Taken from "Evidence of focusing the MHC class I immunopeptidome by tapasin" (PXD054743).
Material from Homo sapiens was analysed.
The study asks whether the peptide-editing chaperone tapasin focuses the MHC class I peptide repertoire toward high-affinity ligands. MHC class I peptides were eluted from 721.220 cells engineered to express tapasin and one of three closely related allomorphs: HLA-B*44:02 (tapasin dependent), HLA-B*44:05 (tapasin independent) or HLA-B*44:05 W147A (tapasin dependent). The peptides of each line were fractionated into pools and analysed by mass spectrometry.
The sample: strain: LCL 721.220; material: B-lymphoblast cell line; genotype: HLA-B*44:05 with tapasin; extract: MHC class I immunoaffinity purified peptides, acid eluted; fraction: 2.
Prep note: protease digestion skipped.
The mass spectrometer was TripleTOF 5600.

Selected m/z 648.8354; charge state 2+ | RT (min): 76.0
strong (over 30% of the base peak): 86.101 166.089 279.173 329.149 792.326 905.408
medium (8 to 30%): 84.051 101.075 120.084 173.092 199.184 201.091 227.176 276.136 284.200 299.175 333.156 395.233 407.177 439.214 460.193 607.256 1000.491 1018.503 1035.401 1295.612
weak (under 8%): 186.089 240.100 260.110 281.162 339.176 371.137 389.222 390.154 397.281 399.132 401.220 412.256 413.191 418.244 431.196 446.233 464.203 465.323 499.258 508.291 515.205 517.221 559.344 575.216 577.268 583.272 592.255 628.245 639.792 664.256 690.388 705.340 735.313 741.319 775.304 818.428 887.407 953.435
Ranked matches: {"AEQMFQGIILF": 0.99}
Mods: none
Calculated mass: 1295.6584 Da
Precursor error: -1.7 ppm
Share of listed intensity explained: 57%
Protein: Signal peptidase complex subunit 1 (SPCS1, Q9Y6A9)
Residues: 87-97
Precursor neutral mass: 1295.656 Da
Order taken from the database: A1-E2
Identified fragments: y1 = 166.089, y2 = 279.173, b2 = 201.091, b3 = 329.149, b4 = 460.193, b5 = 607.256, b6 = 735.313, b7 = 792.326, b8 = 905.408, b9 = 1018.503, b7-NH3 = 775.304, b8-H2O = 887.407, b9-H2O = 1000.491, a2 = 173.092, QG internal = 186.089, II internal = 227.176, QM internal = 260.110, FQ internal = 276.136, GII internal = 284.200, QGI internal = 299.175, FQG internal = 333.156, GIIL internal = 397.281, QMF internal = 407.177, QGII internal = 412.256, imm. F = 120.084